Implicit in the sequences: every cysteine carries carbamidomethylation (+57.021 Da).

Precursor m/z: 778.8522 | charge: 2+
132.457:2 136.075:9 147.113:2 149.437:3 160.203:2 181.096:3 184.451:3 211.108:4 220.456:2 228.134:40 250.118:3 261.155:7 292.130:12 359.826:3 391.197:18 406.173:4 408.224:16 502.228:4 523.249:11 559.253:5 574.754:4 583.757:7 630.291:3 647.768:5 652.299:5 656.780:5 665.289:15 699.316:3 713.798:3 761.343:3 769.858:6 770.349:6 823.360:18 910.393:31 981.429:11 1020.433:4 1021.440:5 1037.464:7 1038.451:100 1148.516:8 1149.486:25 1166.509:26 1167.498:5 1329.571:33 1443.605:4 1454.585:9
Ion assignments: 136.075 imm Y | 147.113 y1 | 211.108 b2-17 | 228.134 b2 | 261.155 y2 | 292.130 int(YQ) | 391.197 b3 | 406.173 int(NYQ) | 408.224 y3 | 502.228 b4-17 | 523.249 y4 | 559.253 b5-17 | 574.754 y11-18^2 | 583.757 y11^2 | 630.291 b6-17 | 652.299 y5 | 656.780 y12-17^2 | 665.289 y12^2 | 713.798 y13-17^2 | 823.360 y7 | 910.393 y8 | 981.429 y9 | 1020.433 y10-18 | 1021.440 y10-18 iso1 | 1038.451 y10 | 1149.486 b11 | 1166.509 y11 | 1329.571 y12 | 1443.605 y13
Interpretation: INYQGASGNEN[+0.9840]FNK
Confidence in the match: high
Modifications: deamidation on N11
Formula: C66H97N19O25
Monoisotopic mass: 1555.6903 Da
Error: -0.3 ppm
Bonds covered: 12 of 13
Species: Ferrimicrobium acidiphilum
Stretches of unproven order: G8-N9

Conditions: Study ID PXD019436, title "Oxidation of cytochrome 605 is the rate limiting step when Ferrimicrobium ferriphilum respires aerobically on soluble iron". Organism(s): Ferrimicrobium acidiphilum DSM 19497. Recorded for this sample: strain: DSM 19497; material: cells. The proteins had been digested by trypsin. Tandem mass spectra were obtained on Orbitrap Fusion by means of HCD fragmentation.